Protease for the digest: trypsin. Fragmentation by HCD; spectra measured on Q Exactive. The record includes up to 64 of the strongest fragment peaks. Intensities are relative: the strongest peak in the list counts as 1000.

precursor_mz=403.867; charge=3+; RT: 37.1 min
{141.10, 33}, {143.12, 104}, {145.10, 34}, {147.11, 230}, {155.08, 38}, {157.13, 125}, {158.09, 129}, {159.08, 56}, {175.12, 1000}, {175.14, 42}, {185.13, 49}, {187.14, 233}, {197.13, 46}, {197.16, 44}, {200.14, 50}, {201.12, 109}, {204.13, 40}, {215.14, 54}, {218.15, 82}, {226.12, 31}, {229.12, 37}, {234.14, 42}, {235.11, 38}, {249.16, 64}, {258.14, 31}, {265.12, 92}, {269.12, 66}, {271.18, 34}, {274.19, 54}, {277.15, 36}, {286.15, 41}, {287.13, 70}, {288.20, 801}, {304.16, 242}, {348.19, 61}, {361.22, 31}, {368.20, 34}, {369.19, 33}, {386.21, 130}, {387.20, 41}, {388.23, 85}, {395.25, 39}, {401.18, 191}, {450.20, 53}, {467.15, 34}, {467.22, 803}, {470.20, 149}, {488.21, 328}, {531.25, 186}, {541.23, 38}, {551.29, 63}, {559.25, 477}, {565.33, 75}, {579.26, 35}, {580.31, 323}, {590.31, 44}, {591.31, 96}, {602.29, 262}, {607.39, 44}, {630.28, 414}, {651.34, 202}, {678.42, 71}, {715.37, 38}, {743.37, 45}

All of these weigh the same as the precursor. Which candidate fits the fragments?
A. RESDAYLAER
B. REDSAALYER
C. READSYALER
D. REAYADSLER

The peptide is REDSAALYER (B). Matched b and y ions by option: 6 for A, 11 for B, 5 for C and 3 for D.

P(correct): 0.99
Assignments:
- 175.12: y1
- 304.16: y2
- 467.22: y3
- 580.31: y4
- 651.34: y5
- 286.15: b2
- 401.18: b3
- 488.21: b4
- 559.25: b5
- 630.28: b6
- 743.37: b7
- 158.09: y1-NH3
- 287.13: y2-NH3
- 450.20: y3-NH3
- 269.12: b2-NH3
- 470.20: b4-H2O
- 541.23: b5-H2O
- 531.25: a5
- 602.29: a6
- 157.13: AL-CO internal
- 159.08: SA internal
- 185.13: AL internal
- 249.16: LY-CO internal
- 277.15: LY internal
- 348.19: ALY internal